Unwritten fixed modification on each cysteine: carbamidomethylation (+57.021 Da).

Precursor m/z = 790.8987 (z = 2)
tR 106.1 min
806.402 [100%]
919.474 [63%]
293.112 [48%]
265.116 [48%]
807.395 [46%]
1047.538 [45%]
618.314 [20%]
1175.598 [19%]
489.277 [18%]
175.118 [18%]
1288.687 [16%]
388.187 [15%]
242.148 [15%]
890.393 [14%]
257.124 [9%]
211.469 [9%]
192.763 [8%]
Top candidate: EYLQQLSTESVQR
Confidence in the match: firm, 99%
Mods: none
Elemental formula: C67H109N19O25
Share of listed intensity explained: 85%
Cleavages seen: 8 of 12
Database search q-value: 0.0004
Residues the ladder does not order: E1-Y2, S7-T8, S10-Q12
Ions assigned:
* 806.40 = y(7)
* 919.47 = y(8)
* 293.11 = b(2)
* 265.12 = a(2)
* 1047.54 = y(9)
* 618.31 = y(5)
* 1175.60 = y(10)
* 489.28 = y(4)
* 175.12 = y(1)
* 1288.69 = y(11)
* 388.19 = b(3)-18
* 242.15 = internal-LQ
* 257.12 = internal-QQ

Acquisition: The sample: organism: Trichodesmium; material: colonies of mixed morphology; setting: open ocean surface, subtropical Atlantic; extract: SDS protein extract, tryptic digest. Protein digestion was performed with trypsin. The instrument used was Q Exactive HF.